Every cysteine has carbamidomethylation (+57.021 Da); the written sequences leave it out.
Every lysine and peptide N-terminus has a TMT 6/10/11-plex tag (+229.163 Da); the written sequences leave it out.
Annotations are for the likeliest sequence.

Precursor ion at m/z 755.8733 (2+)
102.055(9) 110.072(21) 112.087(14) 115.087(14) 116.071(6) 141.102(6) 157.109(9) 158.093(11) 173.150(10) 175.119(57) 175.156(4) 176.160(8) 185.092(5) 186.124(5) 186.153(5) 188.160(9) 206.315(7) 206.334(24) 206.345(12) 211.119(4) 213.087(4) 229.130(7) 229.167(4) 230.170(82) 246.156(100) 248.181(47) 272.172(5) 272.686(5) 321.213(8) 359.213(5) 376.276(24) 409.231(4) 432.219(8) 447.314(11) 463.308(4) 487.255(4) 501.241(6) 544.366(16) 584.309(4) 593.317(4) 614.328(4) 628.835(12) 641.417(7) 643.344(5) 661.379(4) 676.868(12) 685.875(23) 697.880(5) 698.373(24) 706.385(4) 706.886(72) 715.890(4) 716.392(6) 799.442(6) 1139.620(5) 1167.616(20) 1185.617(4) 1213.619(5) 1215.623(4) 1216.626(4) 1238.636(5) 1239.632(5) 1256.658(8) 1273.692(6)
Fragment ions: 175.119: y1, 246.156: y2, 432.219: y4, 487.255: b2, 643.344: b4, 799.442: b5, 157.109: y1-H2O, 158.093: y1-NH3, 229.130: y2-NH3, 501.241: y5-H3PO4, 614.328: y6-H3PO4, 1167.616: b9-H3PO4, 584.309: b9-H3PO4²⁺, 706.886: precursor-H3PO4²⁺, 102.055: imm(E), 112.087: imm(R-NH3), 230.170: cleaved tag
Putative IDs:
1. PCGVRLS[+79.9663]GEAR (confident)
Modified residues: phosphorylation on S7
Chemical formula: C56[13C]4H105N19[15N]O21PS
Theoretical neutral mass: 1509.7326 Da
Precursor error: -0.4 ppm
Bonds covered: 6 of 10
Organism: Homo sapiens
Stretches of unproven order: P1-C2, G3-V4, L6-S7, G8-E9

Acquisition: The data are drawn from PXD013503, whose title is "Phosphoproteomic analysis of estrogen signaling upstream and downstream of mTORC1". Taxonomy: Homo sapiens. The sample: strain: MCF-7; material: cells; mixed conditions: estrogen; estrogen plus rapamycin. Note that the instrument was Q Exactive.